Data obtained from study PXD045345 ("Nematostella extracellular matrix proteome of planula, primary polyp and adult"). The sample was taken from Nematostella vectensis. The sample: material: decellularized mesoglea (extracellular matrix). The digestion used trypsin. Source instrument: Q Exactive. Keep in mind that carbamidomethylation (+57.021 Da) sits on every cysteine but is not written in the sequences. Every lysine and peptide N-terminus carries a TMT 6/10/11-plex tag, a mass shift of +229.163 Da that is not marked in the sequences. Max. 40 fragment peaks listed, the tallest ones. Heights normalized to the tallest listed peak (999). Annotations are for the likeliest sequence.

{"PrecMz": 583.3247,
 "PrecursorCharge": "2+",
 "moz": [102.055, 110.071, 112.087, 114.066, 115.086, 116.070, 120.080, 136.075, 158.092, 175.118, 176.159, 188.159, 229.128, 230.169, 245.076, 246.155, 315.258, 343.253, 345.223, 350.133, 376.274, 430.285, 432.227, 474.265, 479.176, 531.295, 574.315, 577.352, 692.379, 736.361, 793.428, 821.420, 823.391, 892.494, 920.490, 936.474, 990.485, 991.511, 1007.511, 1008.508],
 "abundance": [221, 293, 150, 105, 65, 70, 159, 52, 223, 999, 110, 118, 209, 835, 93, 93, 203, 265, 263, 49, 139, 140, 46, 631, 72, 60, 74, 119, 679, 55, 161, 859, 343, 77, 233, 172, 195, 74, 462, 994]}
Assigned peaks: 175.118 [y1 +R], 246.155 [y2 +A], 345.223 [y3 +V], 474.265 [y4 +E], 736.361 [y6 +FD], 823.391 [y7 +S], 343.253 [b1 +L], 430.285 [b2 +S], 577.352 [b3 +F], 692.379 [b4 +D], 821.420 [b5 +E], 920.490 [b6 +V], 158.092 [y1-NH3], 229.128 [y2-NH3], 315.258 [a1], 793.428 [a5], 892.494 [a6], 574.315 [prec-H2O^2], 245.076 [DE internal], 350.133 [SFD internal], 479.176 [SFDE internal], 102.055 [E immonium], 112.087 [R-NH3 immonium], 120.080 [F immonium], 230.169 [tag ion]
Possible identities:
- LSFDEVAR (very high)
Molecular formula: C49[13C]4H85N12[15N]O16 | Explained intensity: 71% | Bonds covered: 7 of 7 | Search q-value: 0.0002 | From protein: peptidylprolyl isomerase (NEMVEDRAFT_v1g162983, A7RUV7) | Order taken from the database: none